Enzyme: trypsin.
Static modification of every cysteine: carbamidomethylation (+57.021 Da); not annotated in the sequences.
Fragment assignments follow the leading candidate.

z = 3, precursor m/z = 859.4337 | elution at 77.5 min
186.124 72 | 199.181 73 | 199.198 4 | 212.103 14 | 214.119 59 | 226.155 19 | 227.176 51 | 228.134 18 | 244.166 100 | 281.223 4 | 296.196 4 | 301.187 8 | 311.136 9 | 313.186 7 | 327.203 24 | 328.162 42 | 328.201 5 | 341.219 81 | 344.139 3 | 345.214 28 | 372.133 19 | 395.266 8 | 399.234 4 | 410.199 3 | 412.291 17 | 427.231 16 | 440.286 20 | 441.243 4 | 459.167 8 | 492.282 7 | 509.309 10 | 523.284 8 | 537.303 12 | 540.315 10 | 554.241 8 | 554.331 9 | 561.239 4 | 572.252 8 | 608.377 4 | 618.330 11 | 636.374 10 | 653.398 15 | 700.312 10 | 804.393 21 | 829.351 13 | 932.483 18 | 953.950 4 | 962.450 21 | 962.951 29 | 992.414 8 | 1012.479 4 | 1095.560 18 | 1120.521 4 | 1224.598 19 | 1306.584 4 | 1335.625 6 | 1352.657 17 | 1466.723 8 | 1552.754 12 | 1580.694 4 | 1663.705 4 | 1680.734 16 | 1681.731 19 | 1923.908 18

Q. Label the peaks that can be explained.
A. y2 +PK 244.166 | y3 +T 345.214 | y5 +CI 618.330 | y7 +GE 804.393 | y8 +K 932.483 | y9 +Y 1095.560 | y10 +E 1224.598 | y11 +Q 1352.657 | y13 +SL 1552.754 | y16 +PNC 1923.908 | y16²⁺ 962.450 | b2 +LL 227.176 | b3 +N 341.219 | b4 +V 440.286 | b5 +N 554.331 | b6 +V 653.398 | y2-H2O 226.155 | y3-H2O 327.203 | y11-NH3 1335.625 | y16-NH3²⁺ 953.950 | b5-NH3 537.303 | b6-NH3 636.374 | a2 199.181 | a4 412.291 | int. KG 186.124 | int. PN 212.103 | int. NV 214.119 | int. LN 228.134 | int. VNV 313.186 | int. NVN 328.162 | int. PNC 372.133 | int. NVNV 427.231 | int. LNVN 441.243 | int. PNCS 459.167 | int. PNCSL 572.252 | int. PNCSLQ 700.312 | y16²⁺+i 962.951

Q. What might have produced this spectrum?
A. LLNVNVPNCSLQEYKGECITPK 0.99